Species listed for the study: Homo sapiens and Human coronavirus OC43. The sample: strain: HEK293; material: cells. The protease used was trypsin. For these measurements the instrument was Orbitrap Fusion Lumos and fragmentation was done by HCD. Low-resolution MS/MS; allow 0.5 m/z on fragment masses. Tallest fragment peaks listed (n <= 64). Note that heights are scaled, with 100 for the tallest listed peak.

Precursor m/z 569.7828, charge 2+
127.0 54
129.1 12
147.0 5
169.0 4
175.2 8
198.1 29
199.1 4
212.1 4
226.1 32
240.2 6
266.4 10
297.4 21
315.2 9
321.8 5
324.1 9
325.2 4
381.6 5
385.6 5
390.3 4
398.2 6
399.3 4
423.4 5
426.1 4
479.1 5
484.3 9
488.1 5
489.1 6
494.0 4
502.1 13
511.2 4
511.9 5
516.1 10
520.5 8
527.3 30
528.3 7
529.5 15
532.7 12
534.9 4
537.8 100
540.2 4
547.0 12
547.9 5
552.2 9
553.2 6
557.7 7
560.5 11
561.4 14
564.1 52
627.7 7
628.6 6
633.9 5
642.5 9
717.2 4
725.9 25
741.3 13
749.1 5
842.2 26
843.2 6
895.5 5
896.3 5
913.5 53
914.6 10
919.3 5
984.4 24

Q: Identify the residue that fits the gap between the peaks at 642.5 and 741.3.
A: The match is valine (V): gap 98.8, residue mass 99.1.

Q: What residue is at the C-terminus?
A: Arginine, symbol R.

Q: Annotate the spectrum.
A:
| m/z | ion |
|---|---|
| 175.2 | y1 |
| 390.3 | y3 |
| 527.3 | y4 |
| 642.5 | y5 |
| 321.8 | y5(2+) |
| 741.3 | y6 |
| 842.2 | y7 |
| 913.5 | y8 |
| 984.4 | y9 |
| 226.1 | b2 |
| 297.4 | b3 |
| 398.2 | b4 |
| 895.5 | y8-H2O |
| 127.0 | a1 |
| 198.1 | a2 |
| 528.3 | y4+i |
| 843.2 | y7+i |
| 914.6 | y8+i |

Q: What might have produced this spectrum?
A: (cam)-PAATVDHSQR
Assignment confidence: 0.85
Other contenders: something else, 0.15